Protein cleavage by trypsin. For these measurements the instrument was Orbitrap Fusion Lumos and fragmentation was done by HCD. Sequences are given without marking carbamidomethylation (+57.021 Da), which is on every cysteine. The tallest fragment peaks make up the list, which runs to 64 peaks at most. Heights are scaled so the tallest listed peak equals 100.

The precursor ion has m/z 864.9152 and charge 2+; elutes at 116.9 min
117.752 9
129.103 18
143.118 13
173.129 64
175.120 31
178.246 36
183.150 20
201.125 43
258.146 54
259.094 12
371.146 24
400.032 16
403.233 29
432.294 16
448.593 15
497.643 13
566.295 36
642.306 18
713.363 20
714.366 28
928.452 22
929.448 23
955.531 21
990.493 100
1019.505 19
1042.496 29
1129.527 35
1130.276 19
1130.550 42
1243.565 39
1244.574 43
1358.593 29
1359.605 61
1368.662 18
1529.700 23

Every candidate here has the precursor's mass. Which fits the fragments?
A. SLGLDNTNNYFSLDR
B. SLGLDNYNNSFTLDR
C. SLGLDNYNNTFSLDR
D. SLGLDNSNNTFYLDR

Pick D, SLGLDNSNNTFYLDR.

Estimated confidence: confident
Matched peaks:
* 173.129 = a2
* 258.146 = b3
* 201.125 = b2
* 1244.574 = y10 isotope
* 1243.565 = y10
* 566.295 = y4
* 1129.527 = y9
* 175.120 = y1
* 1042.496 = y8
* 1358.593 = y11
* 403.233 = y3
* 929.448 = y7 isotope
* 928.452 = y7
* 713.363 = y5